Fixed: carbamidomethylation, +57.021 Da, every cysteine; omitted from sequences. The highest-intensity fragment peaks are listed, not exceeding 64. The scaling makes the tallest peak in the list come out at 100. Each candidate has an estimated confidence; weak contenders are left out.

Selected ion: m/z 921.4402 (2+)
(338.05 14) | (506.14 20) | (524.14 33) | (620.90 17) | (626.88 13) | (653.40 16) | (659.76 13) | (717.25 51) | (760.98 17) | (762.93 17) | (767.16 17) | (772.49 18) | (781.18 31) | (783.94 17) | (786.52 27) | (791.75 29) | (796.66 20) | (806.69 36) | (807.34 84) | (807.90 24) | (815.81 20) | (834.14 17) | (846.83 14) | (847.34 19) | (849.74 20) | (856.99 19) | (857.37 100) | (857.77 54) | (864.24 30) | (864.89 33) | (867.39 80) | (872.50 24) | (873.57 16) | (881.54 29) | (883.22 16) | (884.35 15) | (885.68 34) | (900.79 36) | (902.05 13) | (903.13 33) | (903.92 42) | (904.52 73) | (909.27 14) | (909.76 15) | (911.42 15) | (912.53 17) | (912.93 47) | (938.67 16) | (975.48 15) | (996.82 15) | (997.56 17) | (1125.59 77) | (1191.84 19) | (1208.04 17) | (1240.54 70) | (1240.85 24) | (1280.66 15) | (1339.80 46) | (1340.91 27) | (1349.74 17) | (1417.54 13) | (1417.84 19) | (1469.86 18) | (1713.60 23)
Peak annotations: y14^2+ = 857.37; y7 = 867.39; y9 = 1125.59; y10 = 1240.54; b6 = 717.25; y11 = 1339.80; y4 = 524.14; y13^2+ = 791.75; y11 isotope = 1340.91; y14 = 1713.60; y4-H2O = 506.14; b12 = 1417.84; y10^2+ = 620.90; precursor-H2O^2+ = 912.53; b8 = 975.48; y2 = 338.05; b11^2+ = 659.76
Best match: KMNEVDEESKQVSYR (confidence 99%)
Modifications: none
Formula: C76H124N22O29S
Calculated monoisotopic mass: 1840.8625 Da
Bonds covered: 9 of 14
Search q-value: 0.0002
Residues the ladder does not order: N3-E4, S9-Q11, Y14-R15

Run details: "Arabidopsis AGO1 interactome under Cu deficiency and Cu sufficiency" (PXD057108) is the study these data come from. Sample source (organism): Arabidopsis thaliana. The sample: strain: Col-0; material: seedlings; time: 12 days growth; extract: Strep-Tactin affinity purification of TST-AGO1 complexes. The enzyme used for digestion was trypsin. Instrument: Orbitrap Fusion (fragmentation by CID). Fragment m/z values are accurate only to about 0.5.